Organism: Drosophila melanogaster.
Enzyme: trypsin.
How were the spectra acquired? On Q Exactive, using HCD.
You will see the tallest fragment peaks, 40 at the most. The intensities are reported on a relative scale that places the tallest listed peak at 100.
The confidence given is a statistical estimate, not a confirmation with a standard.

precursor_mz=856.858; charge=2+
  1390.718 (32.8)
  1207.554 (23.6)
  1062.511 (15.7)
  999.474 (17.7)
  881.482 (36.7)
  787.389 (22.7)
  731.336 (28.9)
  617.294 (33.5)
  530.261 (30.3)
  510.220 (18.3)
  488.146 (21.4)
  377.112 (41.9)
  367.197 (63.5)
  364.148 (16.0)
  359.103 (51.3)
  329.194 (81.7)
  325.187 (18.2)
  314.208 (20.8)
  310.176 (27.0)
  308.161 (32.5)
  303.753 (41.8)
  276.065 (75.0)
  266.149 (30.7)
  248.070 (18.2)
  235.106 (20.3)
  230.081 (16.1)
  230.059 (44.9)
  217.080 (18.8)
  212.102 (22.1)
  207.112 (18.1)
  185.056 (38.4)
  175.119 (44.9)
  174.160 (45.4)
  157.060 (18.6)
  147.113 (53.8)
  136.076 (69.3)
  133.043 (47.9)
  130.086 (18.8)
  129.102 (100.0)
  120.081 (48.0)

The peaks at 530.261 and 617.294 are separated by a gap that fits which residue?
The separation is 87.033, consistent with serine (S) at residue mass 87.032.

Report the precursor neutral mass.
1711.701 Da, which is the difference m/z − 1.00728 multiplied by 2.

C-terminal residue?
Lysine, written K.

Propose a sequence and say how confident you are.
* C(cam)DTEFDTINSYGYK (0.99)

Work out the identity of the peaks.
129.102 (y1-H2O), 276.065 (b2), 136.076 (imm Y), 367.197 (y3), 147.113 (y1), 359.103 (b3-H2O), 120.081 (imm F), 133.043 (a1), 377.112 (b3), 617.294 (y5), 530.261 (y4), 731.336 (y6), 310.176 (y2), 1207.554 (y10), 488.146 (b4-H2O), 130.086 (y1-NH3), 217.080 (internal DT), 248.070 (a2), 364.148 (internal FDT)

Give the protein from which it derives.
LD41874p (Dmel\CG10237, Q9VIW5), residues 309 to 322 (shared; other genes: 1).

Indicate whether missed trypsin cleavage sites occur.
No.

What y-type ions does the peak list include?
y1, y2, y3, y4, y5, y6 and y10.